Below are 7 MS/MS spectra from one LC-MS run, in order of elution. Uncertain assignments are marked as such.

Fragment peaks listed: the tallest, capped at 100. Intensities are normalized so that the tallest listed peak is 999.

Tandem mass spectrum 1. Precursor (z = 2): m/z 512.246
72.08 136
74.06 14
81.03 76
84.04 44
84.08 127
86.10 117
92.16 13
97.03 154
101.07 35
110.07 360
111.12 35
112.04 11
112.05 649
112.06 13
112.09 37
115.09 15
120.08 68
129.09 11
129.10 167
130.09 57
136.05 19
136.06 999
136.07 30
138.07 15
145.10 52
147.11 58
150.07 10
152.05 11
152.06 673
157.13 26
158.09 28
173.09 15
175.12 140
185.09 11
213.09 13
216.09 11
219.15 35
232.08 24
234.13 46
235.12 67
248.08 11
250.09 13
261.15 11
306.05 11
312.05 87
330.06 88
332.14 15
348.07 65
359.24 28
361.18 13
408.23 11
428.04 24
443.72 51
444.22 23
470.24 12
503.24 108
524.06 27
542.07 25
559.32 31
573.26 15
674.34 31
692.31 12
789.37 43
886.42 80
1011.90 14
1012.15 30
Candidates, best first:
* HPDDAEALR: confident
Modifications: none
Chemical formula: C42H66N14O16
Theoretical neutral mass: 1022.4781 Da
Protein's organism: Caulobacter vibrioides
Residues whose order the peaks leave open: A5-E6, A7-L8
Peak labels:
84.04 → immonium E-H2O
86.10 → immonium L/I
110.07 → immonium H
112.09 → immonium R-NH3
158.09 → y1-NH3
175.12 → y1
235.12 → b2
332.14 → b3-H2O
359.24 → y3
443.72 → y8(2+)
503.24 → precursor-H2O(2+)
559.32 → y5
674.34 → y6
789.37 → y7
886.42 → y8

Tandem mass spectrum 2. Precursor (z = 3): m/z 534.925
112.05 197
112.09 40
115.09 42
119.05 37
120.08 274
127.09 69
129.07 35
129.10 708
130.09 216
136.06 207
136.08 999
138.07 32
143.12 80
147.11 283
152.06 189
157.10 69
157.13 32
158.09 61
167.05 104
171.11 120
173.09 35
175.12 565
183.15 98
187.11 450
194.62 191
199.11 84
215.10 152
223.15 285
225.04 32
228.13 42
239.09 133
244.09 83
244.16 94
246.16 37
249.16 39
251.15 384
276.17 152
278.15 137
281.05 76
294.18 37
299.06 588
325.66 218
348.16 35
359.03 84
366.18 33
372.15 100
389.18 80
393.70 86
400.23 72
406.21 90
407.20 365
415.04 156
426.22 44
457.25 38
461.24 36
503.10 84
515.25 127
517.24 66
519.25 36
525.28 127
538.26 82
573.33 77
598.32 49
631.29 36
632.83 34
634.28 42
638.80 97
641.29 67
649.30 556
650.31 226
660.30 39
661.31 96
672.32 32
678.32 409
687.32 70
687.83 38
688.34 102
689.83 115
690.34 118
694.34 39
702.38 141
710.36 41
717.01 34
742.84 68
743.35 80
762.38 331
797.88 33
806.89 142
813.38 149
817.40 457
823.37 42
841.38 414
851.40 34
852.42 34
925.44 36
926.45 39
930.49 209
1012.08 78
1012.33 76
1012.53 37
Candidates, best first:
* TQREYYLNEQMK: confident
Modifications: none
Chemical formula: C69H107N19O23S
Theoretical neutral mass: 1601.7508 Da
Protein's organism: Caulobacter vibrioides
Residues whose order the peaks leave open: T1-E4, N8-E9
Peak labels:
112.09 → immonium R-NH3
129.10 → y1-H2O
130.09 → y1-NH3
136.08 → immonium Y
147.11 → y1
278.15 → y2
372.15 → internal-NEQ
389.18 → y3-NH3
406.21 → y3
515.25 → b4
517.24 → y4-H2O
631.29 → y5-H2O
649.30 → y5
678.32 → b5
742.84 → y11-NH3(2+)
762.38 → y6
813.38 → a6
823.37 → b6-H2O
841.38 → b6
925.44 → y7
926.45 → y7+i
Likely co-fragmented peptide: HLDEGLIDR [z=2] - y1 175.12, b2 251.15, b3 366.18, y5 573.33, y6 702.38, y7 817.40, y8 930.49

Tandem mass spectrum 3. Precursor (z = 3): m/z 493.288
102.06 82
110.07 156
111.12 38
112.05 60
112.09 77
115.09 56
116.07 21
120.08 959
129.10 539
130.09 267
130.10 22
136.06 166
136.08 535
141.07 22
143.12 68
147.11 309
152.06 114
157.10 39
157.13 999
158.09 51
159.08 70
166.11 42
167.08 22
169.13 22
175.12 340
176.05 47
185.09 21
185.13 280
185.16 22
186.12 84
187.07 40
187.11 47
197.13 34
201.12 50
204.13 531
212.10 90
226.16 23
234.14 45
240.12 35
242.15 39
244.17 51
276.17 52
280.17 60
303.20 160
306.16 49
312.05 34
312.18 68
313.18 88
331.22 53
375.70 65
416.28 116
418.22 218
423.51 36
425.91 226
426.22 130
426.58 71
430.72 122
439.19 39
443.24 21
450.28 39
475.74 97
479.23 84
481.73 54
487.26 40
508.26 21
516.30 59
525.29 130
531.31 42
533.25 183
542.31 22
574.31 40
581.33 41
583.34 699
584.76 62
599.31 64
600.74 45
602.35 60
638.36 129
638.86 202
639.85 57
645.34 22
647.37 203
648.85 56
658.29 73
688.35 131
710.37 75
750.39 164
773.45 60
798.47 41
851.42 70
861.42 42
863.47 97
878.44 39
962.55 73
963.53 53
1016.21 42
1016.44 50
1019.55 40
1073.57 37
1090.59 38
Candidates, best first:
* AIQPNRPVADIVGK: confident
Modifications: none
Chemical formula: C65H112N20O19
Theoretical neutral mass: 1476.8413 Da
Protein's organism: Caulobacter vibrioides
Residues whose order the peaks leave open: A1-I2, P4-R6, P7-V8
Peak labels:
112.09 → immonium R-NH3
129.10 → y1-H2O
130.09 → y1-NH3
147.11 → y1
157.13 → a2
185.13 → b2
186.12 → y2-H2O
187.11 → y2-NH3
204.13 → y2
303.20 → y3
313.18 → b3
416.28 → y4
531.31 → y5
583.34 → y11(2+)
602.35 → y6
638.36 → y12-H2O(2+)
638.86 → y12-NH3(2+)
647.37 → y12(2+)
798.47 → y8

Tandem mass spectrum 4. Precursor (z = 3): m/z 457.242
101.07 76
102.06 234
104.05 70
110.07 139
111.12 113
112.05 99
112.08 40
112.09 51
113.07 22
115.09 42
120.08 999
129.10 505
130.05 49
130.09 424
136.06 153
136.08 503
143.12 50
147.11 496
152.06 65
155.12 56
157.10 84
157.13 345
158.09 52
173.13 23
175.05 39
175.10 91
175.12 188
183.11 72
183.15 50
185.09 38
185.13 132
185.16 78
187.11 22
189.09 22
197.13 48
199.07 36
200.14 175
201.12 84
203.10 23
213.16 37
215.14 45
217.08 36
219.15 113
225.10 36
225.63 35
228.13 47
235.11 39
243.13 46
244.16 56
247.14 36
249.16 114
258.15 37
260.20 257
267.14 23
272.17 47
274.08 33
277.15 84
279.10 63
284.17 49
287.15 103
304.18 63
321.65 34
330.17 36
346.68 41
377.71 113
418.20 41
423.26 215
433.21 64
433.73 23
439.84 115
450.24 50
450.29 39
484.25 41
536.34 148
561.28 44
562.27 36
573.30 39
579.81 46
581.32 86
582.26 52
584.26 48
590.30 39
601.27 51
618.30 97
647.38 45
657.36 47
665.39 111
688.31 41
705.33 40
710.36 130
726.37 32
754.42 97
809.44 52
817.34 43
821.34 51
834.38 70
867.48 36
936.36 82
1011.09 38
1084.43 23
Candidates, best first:
* FREQGSEIYLK: confident
Modifications: none
Chemical formula: C62H96N16O19
Theoretical neutral mass: 1368.7038 Da
Protein's organism: Caulobacter vibrioides
Residues whose order the peaks leave open: F1-R2
Peak labels:
101.07 → immonium Q
102.06 → immonium E
112.09 → immonium R-NH3
120.08 → immonium F
129.10 → y1-H2O
130.09 → y1-NH3
136.08 → immonium Y
147.11 → y1
189.09 → internal-SE-CO
199.07 → internal-SE-H2O
215.14 → internal-EI-CO
217.08 → internal-SE
243.13 → internal-EI
249.16 → internal-IY-CO
260.20 → y2
277.15 → internal-IY
287.15 → b2-NH3
304.18 → b2
330.17 → internal-SEI
423.26 → y3
433.21 → b3
536.34 → y4
561.28 → b4
590.30 → a5
601.27 → b5-NH3
618.30 → b5
647.38 → y5-H2O
665.39 → y5
688.31 → b6-NH3
705.33 → b6
809.44 → y7
817.34 → b7-NH3
834.38 → b7

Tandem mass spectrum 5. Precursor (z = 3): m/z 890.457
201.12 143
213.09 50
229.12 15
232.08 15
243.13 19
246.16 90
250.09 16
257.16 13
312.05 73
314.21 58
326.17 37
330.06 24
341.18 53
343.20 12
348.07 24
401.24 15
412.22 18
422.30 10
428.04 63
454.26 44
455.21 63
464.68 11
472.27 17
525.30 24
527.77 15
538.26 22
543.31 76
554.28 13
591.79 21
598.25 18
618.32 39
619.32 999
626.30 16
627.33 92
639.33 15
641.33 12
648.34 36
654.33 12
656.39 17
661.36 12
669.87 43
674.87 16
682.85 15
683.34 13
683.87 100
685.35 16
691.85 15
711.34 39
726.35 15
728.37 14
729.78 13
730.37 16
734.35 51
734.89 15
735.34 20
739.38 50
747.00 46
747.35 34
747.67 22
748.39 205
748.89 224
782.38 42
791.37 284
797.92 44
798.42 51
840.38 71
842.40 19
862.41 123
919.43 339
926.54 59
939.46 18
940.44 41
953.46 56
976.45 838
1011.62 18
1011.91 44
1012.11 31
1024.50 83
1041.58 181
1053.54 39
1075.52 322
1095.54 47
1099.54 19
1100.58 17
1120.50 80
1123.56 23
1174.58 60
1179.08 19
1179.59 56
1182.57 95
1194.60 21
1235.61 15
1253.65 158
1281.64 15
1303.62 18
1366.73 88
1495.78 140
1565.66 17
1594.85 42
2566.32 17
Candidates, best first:
* SLISAALNRDPDIEVVGGAGDPFEAR: confident
Modifications: none
Chemical formula: C115H185N33O40
Theoretical neutral mass: 2668.3457 Da
Protein's organism: Caulobacter vibrioides
Residues whose order the peaks leave open: S1-L2, N8-R9, P11-D12, P22-E24, A25-R26
Peak labels:
201.12 → b2
213.09 → internal-DP
229.12 → internal-DI
243.13 → internal-IE
246.16 → y2
314.21 → b3
326.17 → internal-PDI
343.20 → internal-ISAA
401.24 → b4
454.26 → b5-H2O
455.21 → internal-PDIE
472.27 → b5
525.30 → b6-H2O
538.26 → y11(2+)
543.31 → b6
618.32 → b12-H2O(2+)
619.32 → y5
627.33 → b12(2+)
656.39 → b7
674.87 → b13-H2O(2+)
683.87 → b13(2+)
734.35 → y6
739.38 → b14-H2O(2+)
748.39 → b14(2+)
748.89 → b14(2+)+i
791.37 → y7
797.92 → b15(2+)
798.42 → b15(2+)+i
862.41 → y8
919.43 → y9
926.54 → b9
976.45 → y10
1041.58 → b10
1075.52 → y11
1099.54 → y21(2+)
1174.58 → y12
1253.65 → b12
1303.62 → y13
1366.73 → b13
1495.78 → b14
1594.85 → b15

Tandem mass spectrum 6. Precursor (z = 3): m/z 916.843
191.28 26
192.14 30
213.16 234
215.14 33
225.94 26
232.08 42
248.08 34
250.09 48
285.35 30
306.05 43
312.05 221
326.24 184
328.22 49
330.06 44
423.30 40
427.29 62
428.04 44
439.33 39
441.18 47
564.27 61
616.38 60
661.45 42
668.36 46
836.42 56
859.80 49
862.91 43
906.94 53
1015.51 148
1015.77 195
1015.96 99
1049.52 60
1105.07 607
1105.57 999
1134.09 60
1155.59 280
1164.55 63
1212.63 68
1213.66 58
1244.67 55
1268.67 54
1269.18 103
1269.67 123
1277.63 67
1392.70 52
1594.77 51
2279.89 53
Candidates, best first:
* LVILTPVVENAIAGDAMRPGDVLQTR: tentative
Peak labels:
213.16 → b2
326.24 → b3
328.22 → internal-ILT
427.29 → internal-VILT
439.33 → b4
616.38 → y5
1105.07 → y21(2+)
1105.57 → y21(2+)+i
1155.59 → y22(2+)
1268.67 → y24(2+)

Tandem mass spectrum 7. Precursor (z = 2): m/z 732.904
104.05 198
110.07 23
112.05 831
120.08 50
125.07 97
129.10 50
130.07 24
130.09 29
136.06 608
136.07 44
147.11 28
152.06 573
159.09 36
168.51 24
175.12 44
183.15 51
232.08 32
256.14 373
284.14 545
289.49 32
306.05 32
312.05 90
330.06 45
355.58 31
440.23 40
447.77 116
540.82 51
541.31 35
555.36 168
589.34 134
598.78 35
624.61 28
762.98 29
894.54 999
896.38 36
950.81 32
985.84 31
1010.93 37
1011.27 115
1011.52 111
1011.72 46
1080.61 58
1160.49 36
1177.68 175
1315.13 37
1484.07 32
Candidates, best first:
* VGMPWPLEPLGLR: fairly confident
Modifications: none
Chemical formula: C69H109N17O16S
Theoretical neutral mass: 1463.7959 Da
Protein's organism: Caulobacter vibrioides
Residues whose order the peaks leave open: V1-M3, P6-E8, P9-L12
Peak labels:
104.05 → immonium M
129.10 → a2
159.09 → immonium W
175.12 → y1
447.77 → y8(2+)
540.82 → y9(2+)
555.36 → y5
589.34 → y10(2+)
894.54 → y8
1080.61 → y9
1177.68 → y10

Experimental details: The biological material was derived from Caulobacter vibrioides NA1000. The study examines three hipBA toxin-antitoxin modules in Caulobacter crescentus and their role in antibiotic persistence and phosphorylation of aminoacyl-tRNA synthetases. These runs are an initial phosphoproteome of unstressed wild-type NA1000 in exponential growth, analysed as strong cation exchange fractions enriched for phosphopeptides. Experimental condition: strain: NA1000; material: cells; genotype: wild type; time: exponential phase; medium: PYE; extract: SCX fraction, IMAC phosphopeptide enrichment. Enzymatic digestion was performed using trypsin. The measurements used Q Exactive as the mass spectrometer and HCD for fragmentation.